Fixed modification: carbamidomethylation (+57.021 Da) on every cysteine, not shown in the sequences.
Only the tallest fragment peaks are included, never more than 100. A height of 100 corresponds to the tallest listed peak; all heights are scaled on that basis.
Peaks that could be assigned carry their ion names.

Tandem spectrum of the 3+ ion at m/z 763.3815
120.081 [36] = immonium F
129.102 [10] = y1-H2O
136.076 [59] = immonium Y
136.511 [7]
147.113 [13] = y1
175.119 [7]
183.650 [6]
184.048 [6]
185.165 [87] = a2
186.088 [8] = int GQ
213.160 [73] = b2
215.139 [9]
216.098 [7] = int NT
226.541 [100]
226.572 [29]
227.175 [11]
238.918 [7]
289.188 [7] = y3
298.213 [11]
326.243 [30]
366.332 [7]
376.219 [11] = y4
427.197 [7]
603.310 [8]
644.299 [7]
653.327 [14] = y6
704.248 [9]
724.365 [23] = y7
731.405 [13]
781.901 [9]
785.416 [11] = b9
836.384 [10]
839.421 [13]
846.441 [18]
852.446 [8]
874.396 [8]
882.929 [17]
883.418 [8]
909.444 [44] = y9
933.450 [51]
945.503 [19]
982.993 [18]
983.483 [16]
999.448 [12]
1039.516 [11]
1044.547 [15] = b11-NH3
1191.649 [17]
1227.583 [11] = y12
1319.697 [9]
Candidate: IVNTASAAGIYGNFGQANYSAAK
How sure: 90%
Modified residues: none | Elemental formula: C101H154N28O33 | Monoisotopic mass: 2287.1233 Da | Precursor error: -0.3 ppm | Matched intensity: 45% | Precursor neutral mass: 2287.123 Da
Probable co-eluting peptide: VLLVTSDNEQFVVDKEVAER [z=3] - y1 175.119, b3 326.243, y5 603.310, y6 731.405, y8 945.503, y11 1319.697

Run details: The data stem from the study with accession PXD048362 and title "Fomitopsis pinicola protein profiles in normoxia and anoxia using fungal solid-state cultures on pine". The material is from Fomitopsis pinicola. Cleavage enzyme: trypsin. Mass spectrometer used: Orbitrap Exploris 480.